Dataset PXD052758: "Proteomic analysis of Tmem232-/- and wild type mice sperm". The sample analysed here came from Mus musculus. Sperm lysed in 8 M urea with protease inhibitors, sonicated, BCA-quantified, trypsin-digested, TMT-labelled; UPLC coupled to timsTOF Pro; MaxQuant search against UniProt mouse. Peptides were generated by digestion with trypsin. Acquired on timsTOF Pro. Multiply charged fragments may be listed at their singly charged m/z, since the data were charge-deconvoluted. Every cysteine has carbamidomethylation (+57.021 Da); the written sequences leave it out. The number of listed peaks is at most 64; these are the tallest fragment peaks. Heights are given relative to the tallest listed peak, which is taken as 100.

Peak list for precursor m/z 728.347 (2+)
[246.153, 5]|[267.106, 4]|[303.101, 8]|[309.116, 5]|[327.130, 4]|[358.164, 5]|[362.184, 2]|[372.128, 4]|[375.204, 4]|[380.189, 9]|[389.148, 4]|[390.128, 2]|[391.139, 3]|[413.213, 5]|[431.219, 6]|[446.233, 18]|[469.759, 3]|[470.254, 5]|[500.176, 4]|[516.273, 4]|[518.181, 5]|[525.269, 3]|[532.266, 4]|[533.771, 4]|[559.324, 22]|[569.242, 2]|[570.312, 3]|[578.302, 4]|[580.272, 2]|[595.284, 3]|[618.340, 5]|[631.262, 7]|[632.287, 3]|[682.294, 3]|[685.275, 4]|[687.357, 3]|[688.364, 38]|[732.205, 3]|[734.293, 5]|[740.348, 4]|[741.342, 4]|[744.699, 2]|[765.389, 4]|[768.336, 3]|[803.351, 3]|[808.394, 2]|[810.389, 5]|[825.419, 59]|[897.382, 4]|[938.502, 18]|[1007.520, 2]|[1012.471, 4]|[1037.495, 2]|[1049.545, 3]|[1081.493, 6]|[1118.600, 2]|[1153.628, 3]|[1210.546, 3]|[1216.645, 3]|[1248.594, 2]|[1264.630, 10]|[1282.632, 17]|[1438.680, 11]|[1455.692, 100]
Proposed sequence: (ac)-MESQLHELAEAR [high]
Chemical formula: C60H98N18O22S
Calculated monoisotopic mass: 1454.6824 Da
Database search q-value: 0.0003
From protein: 1-phosphatidylinositol 4,5-bisphosphate phosphodiesterase zeta-1 (Plcz1, Q8K4D7)
Neutral mass: 1454.679 Da
Order not fixed by the main ion series: A11-R12
Explained peaks: precursor at 1455.69; y7 at 825.42; y6 at 688.36; y5 at 559.32; y8 at 938.50; y4 at 446.23; y11 at 1282.63; y11-H2O at 1264.63; LHE internal at 380.19; b2 at 303.10; b9 at 1081.49; y7 2+ at 413.21; y2 at 246.15; b3-H2O at 372.13; HE internal at 267.11; y3 at 375.20; b4-H2O at 500.18; b7 at 897.38; b10 at 1210.55; y8 2+ at 469.76; y9-NH3 2+ at 525.27; y9-NH3 at 1049.55; b11-H2O 2+ at 632.29; b6 at 768.34; LHE-H2O internal at 362.18; y7-NH3 at 808.39; b3 at 390.13